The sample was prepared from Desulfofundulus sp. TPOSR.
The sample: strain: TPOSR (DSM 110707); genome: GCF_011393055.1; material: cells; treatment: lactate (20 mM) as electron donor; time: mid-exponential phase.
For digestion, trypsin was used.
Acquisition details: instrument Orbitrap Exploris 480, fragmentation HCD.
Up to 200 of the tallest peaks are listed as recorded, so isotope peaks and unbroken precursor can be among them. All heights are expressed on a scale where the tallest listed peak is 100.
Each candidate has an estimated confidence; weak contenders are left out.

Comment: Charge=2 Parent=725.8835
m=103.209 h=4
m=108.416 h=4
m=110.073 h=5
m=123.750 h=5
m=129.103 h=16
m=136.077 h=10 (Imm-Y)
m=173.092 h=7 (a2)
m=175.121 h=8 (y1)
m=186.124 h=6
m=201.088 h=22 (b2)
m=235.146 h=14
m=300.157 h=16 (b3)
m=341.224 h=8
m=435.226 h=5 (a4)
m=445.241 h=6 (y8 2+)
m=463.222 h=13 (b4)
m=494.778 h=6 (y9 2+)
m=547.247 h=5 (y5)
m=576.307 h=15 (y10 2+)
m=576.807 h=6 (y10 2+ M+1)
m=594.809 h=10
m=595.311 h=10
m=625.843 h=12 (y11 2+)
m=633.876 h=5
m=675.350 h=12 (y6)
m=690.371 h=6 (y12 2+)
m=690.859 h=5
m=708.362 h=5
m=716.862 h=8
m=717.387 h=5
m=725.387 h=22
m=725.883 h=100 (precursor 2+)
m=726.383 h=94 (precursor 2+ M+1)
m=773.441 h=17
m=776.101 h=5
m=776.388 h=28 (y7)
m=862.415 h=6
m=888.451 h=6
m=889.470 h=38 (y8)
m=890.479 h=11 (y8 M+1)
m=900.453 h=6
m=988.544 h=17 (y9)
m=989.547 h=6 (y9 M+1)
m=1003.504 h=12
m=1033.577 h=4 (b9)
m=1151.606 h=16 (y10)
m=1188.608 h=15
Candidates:
#1 AEVYVLTKEEGGR - secure, 99%
Modified residues: none
Error: +4.2 ppm
Cleavages seen: 10 of 12
Observed mass: 1449.752 Da
Termini: one end was not made by the enzyme
Stretches of unproven order: E10-G12